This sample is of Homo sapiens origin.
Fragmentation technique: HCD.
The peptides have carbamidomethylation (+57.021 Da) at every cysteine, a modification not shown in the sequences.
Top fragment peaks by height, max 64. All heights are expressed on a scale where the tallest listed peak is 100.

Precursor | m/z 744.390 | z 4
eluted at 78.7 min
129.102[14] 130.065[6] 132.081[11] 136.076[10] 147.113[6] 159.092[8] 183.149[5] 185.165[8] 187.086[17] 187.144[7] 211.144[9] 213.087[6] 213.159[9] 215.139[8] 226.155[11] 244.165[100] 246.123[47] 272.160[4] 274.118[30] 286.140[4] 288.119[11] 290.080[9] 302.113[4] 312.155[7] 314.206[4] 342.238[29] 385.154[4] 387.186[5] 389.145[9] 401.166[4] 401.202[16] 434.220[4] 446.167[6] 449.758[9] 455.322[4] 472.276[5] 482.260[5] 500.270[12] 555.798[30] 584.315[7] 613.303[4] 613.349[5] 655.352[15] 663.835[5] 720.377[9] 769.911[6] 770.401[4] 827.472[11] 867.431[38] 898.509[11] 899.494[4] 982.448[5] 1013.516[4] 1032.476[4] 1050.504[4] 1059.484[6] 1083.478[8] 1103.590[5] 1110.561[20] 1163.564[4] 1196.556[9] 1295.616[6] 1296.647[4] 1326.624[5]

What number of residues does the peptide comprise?
Length: 27 residues.

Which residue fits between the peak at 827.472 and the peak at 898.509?
Observed difference: 71.037. Matching residue: alanine (A). Residue mass: 71.037.

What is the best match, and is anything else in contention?
1. SWDGLDSGKLYTLVLTDPDAPSRKDPK, 0.99

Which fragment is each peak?
y1-H2O at 129.102, Imm-Y at 136.076, y1 at 147.113, Imm-W at 159.092, int. LV-CO at 185.165, int. TL-CO at 187.144, int. DP at 213.087, int. LV at 213.159, int. TL at 215.139, y2-H2O at 226.155, y2 at 244.165, a2 at 246.123, b2 at 274.118, int. DGL at 286.140, int. WD at 302.113, int. TLV at 314.206, b3 at 389.145, int. DGLD at 401.166, b4 at 446.167, y8++ at 449.758, y10++ at 555.798, int. PSRKD at 584.315, y12++ at 663.835, y13++ at 720.377, y14++ at 769.911, y7 at 827.472, y8 at 898.509

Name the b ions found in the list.
b2, b3 and b4.

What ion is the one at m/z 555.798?
The annotation at m/z 555.798 is y10++, which stands for the last 10 residues (PDAPSRKDPK), charge 2+.